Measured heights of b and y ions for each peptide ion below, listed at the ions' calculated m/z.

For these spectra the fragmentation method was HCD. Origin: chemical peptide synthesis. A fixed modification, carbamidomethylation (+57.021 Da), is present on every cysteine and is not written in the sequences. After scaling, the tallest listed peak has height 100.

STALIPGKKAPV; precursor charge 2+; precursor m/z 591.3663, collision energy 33
- [189.087,6] b2
- [215.139,28] y2
- [260.124,55] b3
- [286.176,7] y3
- [348.724,14] y7²⁺
- [373.208,66] b4
- [405.266,4] y8²⁺
- [414.271,8] y4
- [486.292,6] b5
- [497.326,3] y10²⁺
- [542.366,2] y5
- [599.388,4] y6
- [696.440,100] y7
- [809.524,16] y8
- [896.556,2] b9
- [922.608,3] y9
- [967.594,9] b10
- [993.646,3] y10

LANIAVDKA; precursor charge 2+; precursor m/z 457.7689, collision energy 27
- [185.128,54] b2
- [218.150,12] y2
- [299.171,66] b3
- [333.177,22] y3
- [365.708,4] y7²⁺
- [401.227,4] y8²⁺
- [412.255,8] b4
- [432.245,21] y4
- [483.293,4] b5
- [503.282,97] y5
- [616.366,25] y6
- [730.409,100] y7
- [801.446,52] y8

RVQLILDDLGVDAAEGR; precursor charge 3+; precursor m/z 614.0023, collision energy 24
- [175.119,2] y1
- [232.140,8] y2
- [305.705,5] b5²⁺
- [309.646,2] y6²⁺
- [359.180,6] y7²⁺
- [361.183,11] y3
- [362.247,6] b6²⁺
- [384.235,3] b3
- [387.691,4] y8²⁺
- [419.761,3] b7²⁺
- [432.220,21] y4
- [444.233,6] y9²⁺
- [477.274,14] b8²⁺
- [497.319,10] b4
- [503.257,26] y5
- [533.816,10] b9²⁺
- [562.327,28] b10²⁺
- [610.404,37] b5
- [611.861,7] b11²⁺
- [615.802,1] y12²⁺
- [618.284,100] y6
- [669.375,6] b12²⁺
- [704.893,5] b13²⁺
- [717.353,21] y7
- [723.488,10] b6
- [740.412,2] b14²⁺
- [774.374,75] y8
- [792.915,10] y15²⁺
- [838.515,6] b7
- [887.458,4] y9
- [953.541,54] b8
- [1002.485,2] y10
- [1066.625,11] b9
- [1117.512,3] y11
- [1123.647,36] b10
- [1222.715,1] b11
- [1230.596,2] y12

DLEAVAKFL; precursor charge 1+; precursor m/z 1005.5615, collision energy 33
- [279.170,5] y2
- [358.161,100] b3
- [407.265,29] y3
- [599.304,7] b6
- [648.408,4] y6
- [727.398,2] b7
- [874.467,18] b8

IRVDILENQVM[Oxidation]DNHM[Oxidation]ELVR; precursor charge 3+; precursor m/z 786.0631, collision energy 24
- [175.119,100] y1
- [274.187,17] y2
- [387.271,33] y3
- [400.708,17] y6²⁺
- [457.729,83] y7²⁺
- [477.274,17] b8²⁺
- [484.288,67] b4
- [515.243,33] y8²⁺
- [541.304,83] b9²⁺
- [588.760,17] y9²⁺
- [597.372,17] b5
- [638.295,50] y10²⁺
- [663.349,50] y5
- [710.456,33] b6
- [800.408,33] y6
- [823.867,17] y13²⁺
- [839.499,67] b7
- [847.420,33] b14²⁺
- [914.451,17] y7
- [920.938,17] b15²⁺
- [936.951,33] y15²⁺
- [953.541,17] b8
- [985.459,33] b16²⁺
- [1029.478,50] y8
- [1042.001,33] b17²⁺
- [1043.998,17] y17²⁺
- [1081.600,67] b9
- [1091.535,67] b18²⁺
- [1176.514,67] y9
- [1180.668,17] b10
- [1275.582,17] y10
- [1442.731,17] b12

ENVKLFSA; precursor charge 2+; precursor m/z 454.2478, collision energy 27
- [177.087,100] y2
- [244.093,18] b2
- [324.155,7] y3
- [332.705,2] y6²⁺
- [343.161,5] b3
- [437.239,8] y4
- [471.256,2] b4
- [565.334,46] y5
- [584.340,6] b5
- [664.403,24] y6
- [731.409,12] b6
- [778.446,6] y7
- [818.441,4] b7

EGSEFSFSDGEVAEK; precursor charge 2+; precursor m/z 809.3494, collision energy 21
- [147.113,13] y1
- [187.071,2] b2
- [274.103,7] b3
- [276.155,11] y2
- [347.193,29] y3
- [403.146,22] b4
- [446.261,13] y4
- [550.214,19] b5
- [575.304,2] y5
- [608.280,9] y11²⁺
- [632.325,23] y6
- [637.246,9] b6
- [672.801,6] y12²⁺
- [716.317,7] y13²⁺
- [747.352,28] y7
- [784.315,6] b7
- [834.384,67] y8
- [871.347,5] b8
- [981.452,59] y9
- [986.374,5] b9
- [1068.484,100] y10
- [1172.438,5] b11
- [1215.553,48] y11
- [1271.506,8] b12
- [1342.543,5] b13
- [1344.595,7] y12
- [1431.627,2] y13
- [1471.586,5] b14

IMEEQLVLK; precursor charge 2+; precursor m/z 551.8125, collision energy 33
- [147.113,33] y1
- [245.132,19] b2
- [260.197,21] y2
- [359.265,18] y3
- [374.174,4] b3
- [472.349,10] y4
- [495.270,4] y8²⁺
- [600.408,11] y5
- [631.276,11] b5
- [729.451,27] y6
- [843.428,3] b7
- [858.493,100] y7
- [989.534,60] y8

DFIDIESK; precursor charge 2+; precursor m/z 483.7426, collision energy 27
- [147.113,2] y1
- [234.145,17] y2
- [263.103,41] b2
- [352.695,4] y6²⁺
- [363.187,7] y3
- [376.187,3] b3
- [476.271,17] y4
- [491.214,2] b4
- [591.298,68] y5
- [704.383,100] y6

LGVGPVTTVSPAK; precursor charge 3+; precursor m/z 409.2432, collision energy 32
- [147.113,63] y1
- [171.113,100] b2
- [218.150,16] y2
- [251.155,14] y5²⁺
- [270.181,7] b3
- [315.203,51] y3
- [327.203,92] b4
- [352.203,12] y7²⁺
- [402.235,42] y4
- [424.255,53] b5
- [501.303,32] y5
- [523.324,19] b6
- [602.351,51] y6
- [624.372,4] b7
- [703.398,64] y7
- [802.467,9] y8

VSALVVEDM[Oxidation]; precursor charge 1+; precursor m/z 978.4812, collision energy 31
- [166.053,14] y1
- [187.108,3] b2
- [258.145,19] b3
- [281.080,42] y2
- [371.229,100] b4
- [410.123,11] y3
- [470.297,63] b5
- [509.191,25] y4
- [569.366,10] b6
- [608.260,5] y5
- [698.408,2] b7
- [721.344,2] y6